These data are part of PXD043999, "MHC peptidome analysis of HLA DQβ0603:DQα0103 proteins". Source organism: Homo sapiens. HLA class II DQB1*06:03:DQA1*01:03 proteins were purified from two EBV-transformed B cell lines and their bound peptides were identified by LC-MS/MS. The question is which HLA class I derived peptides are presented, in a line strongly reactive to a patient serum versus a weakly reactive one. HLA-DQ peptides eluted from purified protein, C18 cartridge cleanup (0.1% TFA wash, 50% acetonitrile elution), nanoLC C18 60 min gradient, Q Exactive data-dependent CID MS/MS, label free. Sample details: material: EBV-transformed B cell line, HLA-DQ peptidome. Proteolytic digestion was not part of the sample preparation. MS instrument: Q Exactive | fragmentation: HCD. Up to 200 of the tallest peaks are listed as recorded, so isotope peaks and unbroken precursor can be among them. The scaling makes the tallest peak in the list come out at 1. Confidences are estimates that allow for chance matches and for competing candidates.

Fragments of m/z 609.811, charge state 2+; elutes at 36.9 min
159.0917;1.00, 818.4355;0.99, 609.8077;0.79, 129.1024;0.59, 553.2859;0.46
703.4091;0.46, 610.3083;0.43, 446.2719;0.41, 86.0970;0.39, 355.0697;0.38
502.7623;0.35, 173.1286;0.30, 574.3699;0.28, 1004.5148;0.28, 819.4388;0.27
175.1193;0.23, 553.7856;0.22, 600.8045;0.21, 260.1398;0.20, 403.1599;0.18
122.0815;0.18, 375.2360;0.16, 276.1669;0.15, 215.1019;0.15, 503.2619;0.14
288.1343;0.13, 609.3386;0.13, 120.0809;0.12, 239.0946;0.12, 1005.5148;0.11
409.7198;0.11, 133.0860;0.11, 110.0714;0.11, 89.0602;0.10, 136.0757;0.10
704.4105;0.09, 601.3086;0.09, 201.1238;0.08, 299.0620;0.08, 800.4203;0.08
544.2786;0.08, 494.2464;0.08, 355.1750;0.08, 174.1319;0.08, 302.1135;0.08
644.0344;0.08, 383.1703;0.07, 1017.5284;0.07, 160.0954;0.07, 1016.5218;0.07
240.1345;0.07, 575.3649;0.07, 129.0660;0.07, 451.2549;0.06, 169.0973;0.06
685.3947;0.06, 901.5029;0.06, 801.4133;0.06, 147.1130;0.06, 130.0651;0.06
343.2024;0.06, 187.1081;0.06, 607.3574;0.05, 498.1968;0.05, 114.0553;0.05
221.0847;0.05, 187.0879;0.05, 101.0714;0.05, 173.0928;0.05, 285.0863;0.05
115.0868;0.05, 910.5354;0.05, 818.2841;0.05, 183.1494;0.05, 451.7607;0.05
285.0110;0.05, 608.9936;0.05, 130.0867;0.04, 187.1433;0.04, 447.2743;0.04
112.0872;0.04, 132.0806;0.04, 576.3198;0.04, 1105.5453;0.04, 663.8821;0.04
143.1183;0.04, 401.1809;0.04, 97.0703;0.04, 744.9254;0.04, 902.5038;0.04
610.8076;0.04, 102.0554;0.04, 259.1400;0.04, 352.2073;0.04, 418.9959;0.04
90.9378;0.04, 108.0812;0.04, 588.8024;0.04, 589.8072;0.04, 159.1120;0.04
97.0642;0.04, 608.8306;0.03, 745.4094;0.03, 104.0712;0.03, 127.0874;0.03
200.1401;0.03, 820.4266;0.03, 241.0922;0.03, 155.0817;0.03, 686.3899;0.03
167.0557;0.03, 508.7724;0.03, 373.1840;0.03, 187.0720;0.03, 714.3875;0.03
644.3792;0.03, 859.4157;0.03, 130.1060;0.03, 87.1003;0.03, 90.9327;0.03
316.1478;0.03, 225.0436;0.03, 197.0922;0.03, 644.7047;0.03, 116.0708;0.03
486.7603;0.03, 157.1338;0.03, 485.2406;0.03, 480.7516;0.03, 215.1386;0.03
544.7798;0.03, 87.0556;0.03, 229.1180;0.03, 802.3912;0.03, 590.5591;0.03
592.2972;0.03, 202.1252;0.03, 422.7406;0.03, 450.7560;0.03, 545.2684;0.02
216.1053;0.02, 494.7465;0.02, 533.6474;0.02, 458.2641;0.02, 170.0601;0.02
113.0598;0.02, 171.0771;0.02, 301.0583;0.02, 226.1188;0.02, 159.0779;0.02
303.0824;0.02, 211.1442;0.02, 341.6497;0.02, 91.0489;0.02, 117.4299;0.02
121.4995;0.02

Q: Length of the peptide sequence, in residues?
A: Number of residues: 10.

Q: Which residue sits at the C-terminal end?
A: R, arginine.

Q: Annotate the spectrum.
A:
E immonium	102.06
R-NH3 immonium	112.09
b1	114.06
W immonium	159.09
W immonium iso1	160.10
internal VT-CO	173.13
internal VT-CO iso1	174.13
y1	175.12
a2	187.11
b2-H2O	197.09
internal KA	200.14
internal VT	201.12
internal VT iso1	202.13
b2	215.10
b2 iso1	216.11
y2-NH3	259.14
internal TW-CO	260.14
y2	276.17
internal TW	288.13
internal WD	302.11
y6-H2O++	343.20
y6++	352.21
a3	373.18
y3	375.24
b3-H2O	383.17
b3	401.18
internal TWD	403.16
y7++	409.72
y4	446.27
y4 iso1	447.27
y8-NH3++	494.25
y8-NH3++ iso1	494.75
b4-H2O	498.20
y8++	502.76
y8++ iso1	503.26
y9-H2O++	544.28
y9-H2O++ iso1	544.78
y9++	553.29
y9++ iso1	553.79
y5	574.37
precursor-H2O++	600.80
precursor-H2O++ iso1	601.31
precursor++	609.81
precursor++ iso1	610.31
precursor++ iso2	610.81
y6-H2O	685.39
y6	703.41
y6 iso1	704.41
y7-H2O	800.42
y7-NH3	801.41
y7	818.44
y7 iso1	819.44
y8	1004.51
y8 iso1	1005.51

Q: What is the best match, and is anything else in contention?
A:
1. (+42.01)-ATWDEKAVTR [very high, 99%]